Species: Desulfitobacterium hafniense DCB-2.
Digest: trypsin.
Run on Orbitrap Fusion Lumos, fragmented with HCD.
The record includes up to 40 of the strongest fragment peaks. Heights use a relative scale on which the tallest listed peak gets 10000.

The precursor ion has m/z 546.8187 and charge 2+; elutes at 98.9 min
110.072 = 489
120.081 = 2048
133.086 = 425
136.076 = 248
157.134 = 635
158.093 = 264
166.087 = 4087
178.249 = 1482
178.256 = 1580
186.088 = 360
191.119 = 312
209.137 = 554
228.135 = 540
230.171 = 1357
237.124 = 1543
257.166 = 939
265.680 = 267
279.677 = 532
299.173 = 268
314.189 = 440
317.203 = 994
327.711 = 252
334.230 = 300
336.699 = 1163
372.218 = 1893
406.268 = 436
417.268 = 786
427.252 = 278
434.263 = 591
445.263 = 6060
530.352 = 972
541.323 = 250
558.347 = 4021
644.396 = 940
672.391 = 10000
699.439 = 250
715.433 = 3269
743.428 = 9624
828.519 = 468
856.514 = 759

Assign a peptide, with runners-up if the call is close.
(tmt)-SQINAIAF (0.99)

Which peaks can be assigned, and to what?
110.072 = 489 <unassigned>
120.081 = 2048 <imm(F)>
133.086 = 425 <unassigned>
136.076 = 248 <unassigned>
157.134 = 635 <unassigned>
158.093 = 264 <int. NA-CO>
166.087 = 4087 <y1>
178.249 = 1482 <unassigned>
178.256 = 1580 <unassigned>
186.088 = 360 <int. NA>
191.119 = 312 <unassigned>
209.137 = 554 <unassigned>
228.135 = 540 <int. IN>
230.171 = 1357 <tag ion>
237.124 = 1543 <y2>
257.166 = 939 <unassigned>
265.680 = 267 <unassigned>
279.677 = 532 <unassigned>
299.173 = 268 <int. INA>
314.189 = 440 <unassigned>
317.203 = 994 <b1>
327.711 = 252 <unassigned>
334.230 = 300 <unassigned>
336.699 = 1163 <unassigned>
372.218 = 1893 <unassigned>
406.268 = 436 <unassigned>
417.268 = 786 <a2>
427.252 = 278 <b2-H2O>
434.263 = 591 <unassigned>
445.263 = 6060 <b2>
530.352 = 972 <a3>
541.323 = 250 <b3-NH3>
558.347 = 4021 <b3>
644.396 = 940 <a4>
672.391 = 10000 <b4>
699.439 = 250 <unassigned>
715.433 = 3269 <a5>
743.428 = 9624 <b5>
828.519 = 468 <a6>
856.514 = 759 <b6>

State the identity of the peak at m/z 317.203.
Ion b1 is the peak at m/z 317.203: the first residue (S), charge 1+.